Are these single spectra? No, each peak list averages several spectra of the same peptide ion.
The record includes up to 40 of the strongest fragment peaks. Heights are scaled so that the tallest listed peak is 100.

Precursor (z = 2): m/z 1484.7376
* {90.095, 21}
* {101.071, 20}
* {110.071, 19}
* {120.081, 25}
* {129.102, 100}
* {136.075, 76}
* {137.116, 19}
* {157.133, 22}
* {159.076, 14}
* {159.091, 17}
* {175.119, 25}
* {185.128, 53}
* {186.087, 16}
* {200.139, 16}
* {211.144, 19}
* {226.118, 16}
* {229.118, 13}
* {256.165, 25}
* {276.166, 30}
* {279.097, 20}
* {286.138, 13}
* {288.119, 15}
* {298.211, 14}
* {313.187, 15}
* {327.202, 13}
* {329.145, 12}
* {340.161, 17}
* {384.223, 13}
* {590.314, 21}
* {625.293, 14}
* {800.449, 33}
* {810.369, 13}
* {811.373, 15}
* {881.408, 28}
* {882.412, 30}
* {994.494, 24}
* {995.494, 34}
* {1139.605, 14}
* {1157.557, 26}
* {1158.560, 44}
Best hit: KAEQWATGLK(+8.01)YDANNIYLAANYGETR [90%]
Matched intensity: 38% | From protein: Outer membrane porin F (ompF, P02931) | Residues whose order the peaks leave open: K1-A2, E3-I16, A20-N21, Y22-E24
Assigned peaks: 101.071 [Q immonium], 136.075 [Y immonium], 159.091 [W immonium], 175.119 [y1], 200.139 [b2], 256.165 [int LAA], 276.166 [y2], 288.119 [int GET], 329.145 [int AEQ], 625.293 [y5], 810.369 [y7], 881.408 [y8], 882.412 [y8 13C], 994.494 [y9], 1157.557 [y10]

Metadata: Species sampled: Escherichia coli. MS2 fragmentation method: HCD.